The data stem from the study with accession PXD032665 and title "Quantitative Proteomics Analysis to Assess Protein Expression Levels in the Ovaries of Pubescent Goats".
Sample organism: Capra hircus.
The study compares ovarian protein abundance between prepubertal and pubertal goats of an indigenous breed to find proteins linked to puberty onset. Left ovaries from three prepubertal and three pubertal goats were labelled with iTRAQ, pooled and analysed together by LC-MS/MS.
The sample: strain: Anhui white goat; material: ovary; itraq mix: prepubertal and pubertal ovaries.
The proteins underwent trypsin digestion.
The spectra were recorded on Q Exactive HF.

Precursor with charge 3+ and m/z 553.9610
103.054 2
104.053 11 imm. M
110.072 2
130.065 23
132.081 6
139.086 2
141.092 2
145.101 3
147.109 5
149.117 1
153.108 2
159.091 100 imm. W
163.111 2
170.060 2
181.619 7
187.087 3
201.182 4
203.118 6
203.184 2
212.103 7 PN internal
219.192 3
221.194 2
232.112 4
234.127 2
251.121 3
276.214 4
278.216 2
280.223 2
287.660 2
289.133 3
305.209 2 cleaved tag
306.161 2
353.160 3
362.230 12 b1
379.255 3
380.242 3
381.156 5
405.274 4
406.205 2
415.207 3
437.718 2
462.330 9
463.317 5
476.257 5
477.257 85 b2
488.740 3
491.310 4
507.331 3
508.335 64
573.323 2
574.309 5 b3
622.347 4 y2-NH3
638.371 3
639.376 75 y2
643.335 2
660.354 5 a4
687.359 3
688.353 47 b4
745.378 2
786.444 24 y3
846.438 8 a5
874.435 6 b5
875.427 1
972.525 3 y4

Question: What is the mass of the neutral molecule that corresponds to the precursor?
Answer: 1658.861 Da = 3 × (m/z − 1.00728).

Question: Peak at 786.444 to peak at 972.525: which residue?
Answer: The spacing of 186.081 matches tryptophan (W), whose residue mass is 186.079.

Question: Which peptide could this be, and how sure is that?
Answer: [iTRAQ8plex]-GDPNWFM[Carbamidomethyl]K[iTRAQ8plex] [very likely, 90%]